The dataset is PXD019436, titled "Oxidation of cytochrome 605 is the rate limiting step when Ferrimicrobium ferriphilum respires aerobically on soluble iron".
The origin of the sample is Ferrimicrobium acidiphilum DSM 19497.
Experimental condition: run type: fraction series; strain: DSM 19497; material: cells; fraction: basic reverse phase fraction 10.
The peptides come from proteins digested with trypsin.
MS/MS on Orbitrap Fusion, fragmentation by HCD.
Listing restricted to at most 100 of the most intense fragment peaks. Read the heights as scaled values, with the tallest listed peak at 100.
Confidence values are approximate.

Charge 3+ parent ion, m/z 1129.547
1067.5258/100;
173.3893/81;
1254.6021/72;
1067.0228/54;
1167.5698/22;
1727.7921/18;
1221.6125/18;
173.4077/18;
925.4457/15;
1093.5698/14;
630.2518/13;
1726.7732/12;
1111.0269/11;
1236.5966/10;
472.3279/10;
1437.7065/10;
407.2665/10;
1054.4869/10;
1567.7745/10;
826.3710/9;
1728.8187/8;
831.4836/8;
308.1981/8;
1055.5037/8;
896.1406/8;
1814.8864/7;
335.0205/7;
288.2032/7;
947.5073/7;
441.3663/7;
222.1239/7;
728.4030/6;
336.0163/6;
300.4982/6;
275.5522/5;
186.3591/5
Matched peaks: 288.20 = y2; 308.20 = int. PPL; 407.27 = int. PPLV; 472.33 = y4; 630.25 = b6; 826.37 = b8; 831.48 = y7; 925.45 = b9; 1054.49 = b10; 1067.02 = y18++; 1067.53 = y28+++; 1093.57 = y9; 1167.57 = b11; 1221.61 = y10; 1236.60 = b12-H2O; 1254.60 = b12; 1437.71 = y12; 1726.77 = y14
Call: ADDRGDPVVQ(+0.98)LSPPLVC(+57.02)ESEQFDEMVAILR (fairly high)
Calculated mass: 3385.6170 Da
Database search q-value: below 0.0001
From protein: L-lysine--8-amino-7-oxononanoate transaminase (bioK1, A0A0D8FYE0)
Position in protein: 414-443
Species: Ferrimicrobium acidiphilum
Order not fixed by the main ion series: A1-D2, D3-D6, P7-V8, P13-V16, C17-E18, S19-E20, F22-D23, E24-V26, A27-I28, L29-R30